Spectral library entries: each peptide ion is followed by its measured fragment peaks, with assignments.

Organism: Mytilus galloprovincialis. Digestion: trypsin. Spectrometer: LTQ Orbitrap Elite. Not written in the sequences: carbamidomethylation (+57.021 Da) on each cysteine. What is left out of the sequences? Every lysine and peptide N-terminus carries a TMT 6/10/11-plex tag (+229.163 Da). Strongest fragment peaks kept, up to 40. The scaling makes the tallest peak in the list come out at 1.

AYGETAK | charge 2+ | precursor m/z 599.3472
136.075|0.053 "imm(Y)"
173.150|0.045
186.153|0.057
188.160|0.059
229.167|0.023
230.170|0.714 "cleaved tag"
251.248|0.711
253.242|0.499
253.254|1.000
255.248|0.622
255.261|0.391
257.255|0.879
259.262|0.595
259.274|0.317
261.268|0.645
273.212|0.192 "a1"
301.207|0.246 "b1"
349.305|0.027
376.276|0.131 "y1"
436.276|0.059 "a2"
445.789|0.067
447.313|0.072 "y2"
464.270|0.089 "b2"
521.292|0.065 "b3"
548.360|0.094 "y3"
622.340|0.079 "a4"
650.335|0.152 "b4"
677.403|0.029 "y4"
723.387|0.032 "a5"
734.425|0.117 "y5"
751.382|0.092 "b5"
822.419|0.043 "b6"
840.428|0.049
897.488|0.126 "y6"
968.525|0.085
1025.554|0.025
1039.561|0.084
1040.561|0.184
1042.566|0.163
1197.687|0.150 "parent"
Confidence: very high, 99%

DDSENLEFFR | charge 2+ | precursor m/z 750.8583
102.054|0.105 "imm(E)"
120.080|0.664 "imm(F)"
158.092|0.105 "y1-NH3"
175.118|0.429 "y1"
228.133|0.090 "int(NL)"
230.169|0.332 "cleaved tag"
253.240|0.811
253.252|0.837
255.247|1.000
255.260|0.807
257.254|0.489
259.261|0.223
259.273|0.198
261.267|0.312
267.149|0.098
273.211|0.088
305.159|0.194 "y2-NH3"
322.186|0.113 "y2"
345.195|0.093 "b1"
388.238|0.093
460.221|0.220 "b2"
469.253|0.199 "y3"
547.255|0.168 "b3"
648.300|0.092 "a4"
676.296|0.463 "b4"
762.341|0.101 "a5"
790.337|0.770 "b5"
825.417|0.087 "y6"
875.421|0.118 "a6"
903.418|0.263 "b6"
1004.458|0.116
1032.458|0.278 "b7"
1041.494|0.389 "y8"
1156.507|0.168
1157.525|0.110
1281.508|0.086
1328.578|0.086
1343.573|0.127
1345.589|0.247
1444.971|0.085
Confidence: very high, 99%

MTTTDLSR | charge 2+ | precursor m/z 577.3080
112.087|0.068 "imm(R-NH3)"
136.076|0.061
175.119|0.514 "y1"
185.092|0.079
188.160|0.087
201.123|0.086
203.103|0.078
230.170|0.787 "cleaved tag"
245.124|0.175 "y2-NH3"
253.242|0.598
253.254|1.000
255.248|0.583
255.261|0.584
257.255|0.802
259.262|0.547
259.274|0.383
261.268|0.842
262.151|0.115 "y2"
315.177|0.206
318.129|0.079 "int(TTD)"
333.216|0.174 "a1"
361.210|0.163 "b1"
375.235|0.532 "y3"
419.178|0.073 "int(TTTD)"
432.229|0.066
462.258|0.142 "b2"
563.305|0.095 "b3"
664.353|0.074 "b4"
692.356|0.061 "y6"
707.397|0.058
720.404|0.077
721.407|0.144
779.380|0.787 "b5"
793.404|0.125 "y7"
924.444|0.075
978.460|0.075
981.470|0.083
995.480|0.395
998.486|0.223
1153.604|0.173 "parent"
Confidence: very high, 99%